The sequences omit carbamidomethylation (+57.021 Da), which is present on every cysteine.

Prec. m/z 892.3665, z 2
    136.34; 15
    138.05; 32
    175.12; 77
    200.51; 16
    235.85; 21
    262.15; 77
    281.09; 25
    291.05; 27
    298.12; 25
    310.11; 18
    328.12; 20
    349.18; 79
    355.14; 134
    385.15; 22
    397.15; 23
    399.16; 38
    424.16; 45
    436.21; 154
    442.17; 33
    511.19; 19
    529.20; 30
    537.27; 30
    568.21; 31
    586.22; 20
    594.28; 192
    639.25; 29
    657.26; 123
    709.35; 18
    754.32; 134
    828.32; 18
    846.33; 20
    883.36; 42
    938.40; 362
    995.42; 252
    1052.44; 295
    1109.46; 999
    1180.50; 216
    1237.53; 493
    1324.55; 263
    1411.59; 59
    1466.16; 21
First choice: SGGGGGSSGAGGGPSCGTSSSR, almost certain, 99%
Modified residues: only the fixed ones
Calculated mass: 1782.7187 Da
Share of listed intensity explained: 91%
Bonds covered: 15 of 21
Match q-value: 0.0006
Source protein: Signal peptidase complex subunit 2 (Spcs2, Q9CYN2)
Protein positions: 11-32
Species: Mus musculus
Order taken from the database: S1-G6, P14-S15
Peak labels:
    136.34; 15 [n/a]
    138.05; 32 [n/a]
    175.12; 77 [y1]
    200.51; 16 [n/a]
    235.85; 21 [n/a]
    262.15; 77 [y2]
    281.09; 25 [n/a]
    291.05; 27 [n/a]
    298.12; 25 [b5-18]
    310.11; 18 [n/a]
    328.12; 20 [n/a]
    349.18; 79 [y3]
    355.14; 134 [b6-18]
    385.15; 22 [n/a]
    397.15; 23 [n/a]
    399.16; 38 [n/a]
    424.16; 45 [n/a]
    436.21; 154 [y4]
    442.17; 33 [b7-18]
    511.19; 19 [n/a]
    529.20; 30 [b8-18]
    537.27; 30 [y5]
    568.21; 31 [n/a]
    586.22; 20 [b9-18]
    594.28; 192 [y6]
    639.25; 29 [n/a]
    657.26; 123 [b10-18]
    709.35; 18 [n/a]
    754.32; 134 [y7]
    828.32; 18 [b13-18]
    846.33; 20 [b13]
    883.36; 42 [precursor-18^2]
    938.40; 362 [y9]
    995.42; 252 [y10]
    1052.44; 295 [y11]
    1109.46; 999 [y12]
    1180.50; 216 [y13]
    1237.53; 493 [y14]
    1324.55; 263 [y15]
    1411.59; 59 [y16]
    1466.16; 21 [n/a]

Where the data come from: The sample was obtained from Mus musculus. Conditions of this sample: strain: NOD; material: pancreatic islets. Enzyme: trypsin. Instrument: timsTOF. The software merged each recognised isotope cluster into one peak at charge 1.